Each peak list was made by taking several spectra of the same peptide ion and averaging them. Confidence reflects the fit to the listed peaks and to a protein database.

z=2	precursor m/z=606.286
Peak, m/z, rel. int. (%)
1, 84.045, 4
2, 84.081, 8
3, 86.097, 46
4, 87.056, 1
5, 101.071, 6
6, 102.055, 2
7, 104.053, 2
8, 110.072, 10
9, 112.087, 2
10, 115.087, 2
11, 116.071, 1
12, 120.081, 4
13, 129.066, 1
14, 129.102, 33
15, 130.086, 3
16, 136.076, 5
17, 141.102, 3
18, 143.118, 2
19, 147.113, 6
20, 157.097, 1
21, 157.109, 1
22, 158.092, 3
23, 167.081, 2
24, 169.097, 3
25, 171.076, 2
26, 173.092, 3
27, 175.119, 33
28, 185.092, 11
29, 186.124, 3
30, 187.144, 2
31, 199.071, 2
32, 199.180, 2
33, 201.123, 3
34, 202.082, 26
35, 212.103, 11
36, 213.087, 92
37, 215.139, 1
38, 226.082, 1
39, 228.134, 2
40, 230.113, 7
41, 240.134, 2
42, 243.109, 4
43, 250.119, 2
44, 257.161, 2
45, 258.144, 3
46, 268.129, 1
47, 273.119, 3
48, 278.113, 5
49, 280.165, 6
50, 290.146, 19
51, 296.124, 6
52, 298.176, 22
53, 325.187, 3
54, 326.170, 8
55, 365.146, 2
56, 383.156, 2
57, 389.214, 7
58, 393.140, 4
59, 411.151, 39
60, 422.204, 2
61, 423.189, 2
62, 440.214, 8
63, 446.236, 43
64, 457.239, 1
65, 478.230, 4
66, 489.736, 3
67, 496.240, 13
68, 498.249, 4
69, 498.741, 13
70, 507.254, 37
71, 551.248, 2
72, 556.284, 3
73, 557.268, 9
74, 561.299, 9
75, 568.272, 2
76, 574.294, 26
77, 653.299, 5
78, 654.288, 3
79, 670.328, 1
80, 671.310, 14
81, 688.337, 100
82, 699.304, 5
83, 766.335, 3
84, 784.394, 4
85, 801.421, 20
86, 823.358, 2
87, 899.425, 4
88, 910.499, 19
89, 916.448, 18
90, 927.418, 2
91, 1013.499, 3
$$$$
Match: Q(-17.03)SPDINQGVDR - near certain, 99%
Chemical formula: C49H78N16O20; Source protein: S-adenosylmethionine synthase (metK, P0A817); Position in protein: 99-109
Peaks accounted for:
84.045	a1
86.097	imm. L/I
87.056	imm. N
101.071	imm. Q
112.087	imm. R-NH3
129.102	GV-CO internal
157.097	GV internal
157.109	y1-H2O
158.092	y1-NH3
167.081	SP-H2O internal
171.076	a2
175.119	y1
185.092	SP internal
199.071	b2
213.087	PD internal
228.134	IN internal
243.109	NQ internal
268.129	a3
273.119	y2-NH3
278.113	b3-H2O
290.146	y2
296.124	b3
326.170	PDI internal
383.156	a4
389.214	y3
393.140	b4-H2O
411.151	b4
440.214	PDIN internal
446.236	y4
498.249	y9-H2O++
498.741	y9-NH3++
507.254	y9++
556.284	y5-H2O
557.268	y5-NH3
568.272	PDINQ internal
574.294	y5
670.328	y6-H2O
671.310	y6-NH3
688.337	y6
766.335	b7
784.394	y7-NH3
801.421	y7
823.358	b8
899.425	y8-NH3
916.448	y8
1013.499	y9

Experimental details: The sample was obtained from Escherichia coli. Fragmented using HCD.